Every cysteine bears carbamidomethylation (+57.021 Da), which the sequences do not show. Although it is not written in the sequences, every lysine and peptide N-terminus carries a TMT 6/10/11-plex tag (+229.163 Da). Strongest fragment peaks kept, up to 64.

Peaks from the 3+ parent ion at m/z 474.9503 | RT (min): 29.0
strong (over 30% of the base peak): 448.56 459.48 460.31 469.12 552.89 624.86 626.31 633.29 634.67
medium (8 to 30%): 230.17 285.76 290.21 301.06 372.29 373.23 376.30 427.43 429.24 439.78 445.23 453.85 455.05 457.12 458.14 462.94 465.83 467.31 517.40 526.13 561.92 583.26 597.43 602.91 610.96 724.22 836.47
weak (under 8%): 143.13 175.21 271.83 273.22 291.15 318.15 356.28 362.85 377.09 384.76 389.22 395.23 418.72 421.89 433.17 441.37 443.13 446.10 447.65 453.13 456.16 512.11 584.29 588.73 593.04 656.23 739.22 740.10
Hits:
1. AATPPGVARPTR | 95%
Theoretical neutral mass: 1421.8306 Da
Bonds covered: 6 of 11
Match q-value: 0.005
Protein's organism: Mus musculus
Observed mass: 1421.829 Da
Order taken from the database: T3-P4, P5-G6, V7-R9, P10-T11
Annotation: y1 +R at 175.21, y3 +PT at 373.23, y8^2 at 427.43, y11^2 +ATP at 561.92, b1 +A at 301.06, b2 +A at 372.29, b6^2 at 362.85, b11^2 at 624.86, y3-NH3 at 356.28, y5-NH3 at 583.26, a1 at 273.22, a3 at 445.23, b9^2 or y10^2 at 526.13, parent-H2O^3 at 469.12, y5-NH3 isotope at 584.29

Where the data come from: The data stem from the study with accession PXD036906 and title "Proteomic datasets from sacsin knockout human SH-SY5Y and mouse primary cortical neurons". The sample is from Mus musculus. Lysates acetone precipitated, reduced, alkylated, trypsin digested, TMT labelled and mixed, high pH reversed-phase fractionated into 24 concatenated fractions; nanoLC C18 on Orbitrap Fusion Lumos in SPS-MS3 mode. The proteins had been digested by trypsin. The peptide ions were fragmented by CID. The fragment scans are low resolution (about ±0.5 m/z).